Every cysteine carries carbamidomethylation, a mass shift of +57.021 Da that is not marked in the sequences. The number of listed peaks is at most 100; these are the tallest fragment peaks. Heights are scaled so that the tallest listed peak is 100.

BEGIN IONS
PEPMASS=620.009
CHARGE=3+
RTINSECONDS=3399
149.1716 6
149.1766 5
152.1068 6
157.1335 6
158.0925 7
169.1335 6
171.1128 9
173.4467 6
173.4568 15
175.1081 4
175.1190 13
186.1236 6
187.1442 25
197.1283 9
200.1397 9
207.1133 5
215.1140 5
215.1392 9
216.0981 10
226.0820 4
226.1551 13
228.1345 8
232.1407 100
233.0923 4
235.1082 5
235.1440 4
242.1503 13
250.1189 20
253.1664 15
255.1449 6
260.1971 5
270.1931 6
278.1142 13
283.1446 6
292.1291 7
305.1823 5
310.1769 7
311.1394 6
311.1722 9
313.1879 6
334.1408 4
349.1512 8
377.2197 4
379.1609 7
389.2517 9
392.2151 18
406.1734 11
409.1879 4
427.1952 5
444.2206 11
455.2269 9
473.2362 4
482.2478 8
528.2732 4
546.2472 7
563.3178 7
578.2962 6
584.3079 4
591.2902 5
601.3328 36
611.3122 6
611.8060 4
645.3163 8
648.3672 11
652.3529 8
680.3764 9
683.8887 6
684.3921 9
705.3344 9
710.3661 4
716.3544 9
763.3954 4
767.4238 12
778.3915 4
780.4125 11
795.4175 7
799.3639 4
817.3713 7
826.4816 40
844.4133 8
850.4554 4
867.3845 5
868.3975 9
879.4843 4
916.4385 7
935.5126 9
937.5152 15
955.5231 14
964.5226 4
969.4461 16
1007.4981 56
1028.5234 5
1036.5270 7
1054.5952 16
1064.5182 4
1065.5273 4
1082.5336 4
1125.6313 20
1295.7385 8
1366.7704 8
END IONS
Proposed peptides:
* LTNYAGIAVEPKPDNKK, probability 0.99
PTMs: none; Elemental formula: C83H136N22O26; Cleavages seen: 9 of 16; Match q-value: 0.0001; Source protein: Heat-inducible transcription repressor HrcA (hrcA, Q8RH08); Species: Fusobacterium nucleatum; Precursor neutral mass: 1857.005 Da
Peak assignments:
187.14	a2
197.13	b2-18
215.14	b2
242.15	int AGI
292.13	int YAG
311.17	b3-18
313.19	int AGIA
349.15	int NYA
379.16	int TNY
389.25	y3
406.17	int NYAG
455.23	int KPDN
563.32	y10^2
584.31	y5-17
601.33	y5
648.37	y12^2
680.38	int PKPDNK
683.89	y13^2
684.39	y13^2+i
826.48	y7
937.52	y8-18
955.52	y8
1054.60	y9
1125.63	y10
1295.74	y12
1366.77	y13

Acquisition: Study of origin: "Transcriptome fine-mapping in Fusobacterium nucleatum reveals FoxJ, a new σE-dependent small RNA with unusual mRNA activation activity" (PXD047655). This sample is of Fusobacterium nucleatum subsp. nucleatum ATCC 23726 origin. The sample: strain: ATCC 23726; material: cells; genome: NZ_CP028109.1. The digestion used trypsin. Fragmentation by HCD; spectra measured on Orbitrap Fusion.